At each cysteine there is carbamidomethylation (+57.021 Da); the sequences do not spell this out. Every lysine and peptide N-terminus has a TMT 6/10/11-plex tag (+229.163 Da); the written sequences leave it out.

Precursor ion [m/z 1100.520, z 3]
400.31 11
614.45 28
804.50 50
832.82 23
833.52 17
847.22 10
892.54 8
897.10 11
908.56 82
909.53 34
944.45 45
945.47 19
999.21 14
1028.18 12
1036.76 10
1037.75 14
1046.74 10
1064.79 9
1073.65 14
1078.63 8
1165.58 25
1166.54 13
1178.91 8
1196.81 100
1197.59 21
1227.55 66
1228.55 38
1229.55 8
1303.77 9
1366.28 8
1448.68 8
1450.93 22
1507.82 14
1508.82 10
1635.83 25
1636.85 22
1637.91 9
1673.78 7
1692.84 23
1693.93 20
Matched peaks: 400.31 (b2); 614.45 (y13^2+); 804.50 (y17^2+); 832.82 (y18^2+); 847.22 (b16^2+); 897.10 (y19^2+); 908.56 (b8); 909.53 (b8 isotope); 944.45 (y10); 945.47 (y10 isotope); 999.21 (y21^2+); 1028.18 (b20-H2O^2+); 1073.65 (y11); 1078.63 (b10); 1178.91 (b23^2+); 1196.81 (y25^2+); 1227.55 (y13); 1228.55 (y13 isotope); 1303.77 (b12); 1450.93 (y31^2+); 1507.82 (b14); 1508.82 (b14 isotope); 1635.83 (b15); 1636.85 (b15 isotope); 1692.84 (b16); 1693.93 (b16 isotope)
Sequence: GLP(ox)GPP(ox)GAP(ox)GPQGFQGPPGEPGEP(ox)GGSGPM(ox)GPR
Conf.: very low, 15%
Alternative assignments: GLP(ox)GPP(ox)GAP(ox)GPQGFQGPPGEPGEP(ox)GGSGP(ox)MGPR [very low, 5%]; GLP(ox)GPP(ox)GAP(ox)GPQGFQGPPGEPGEP(ox)GGSGPMGP(ox)R [very low, 5%]; other [moderate, 75%]
Neutral mass: 3298.538 Da

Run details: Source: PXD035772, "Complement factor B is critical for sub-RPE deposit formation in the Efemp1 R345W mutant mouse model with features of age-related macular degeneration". The sample was sourced from Mus musculus. The study tests whether alternative complement pathway factor B (Cfb) is needed for sub-RPE deposit formation in Efemp1 R345W knock-in mice, a model with features of age-related macular degeneration. Eye proteomes from aged mice of different genotypes were compared by TMT11 multiplexed quantitative proteomics. All runs are fractions of one pooled labelled sample. Whole eyes minus lens; reduction, alkylation, ethanol-chloroform precipitation, trypsin digestion, TMT11 labelling, pooled, high-pH reversed-phase fractionation into 12 fractions, SPS-MS3 on Orbitrap Fusion Lumos. Digestion protease: trypsin. Setup: Orbitrap Fusion Lumos, CID. Fragment tolerance: 0.5 m/z.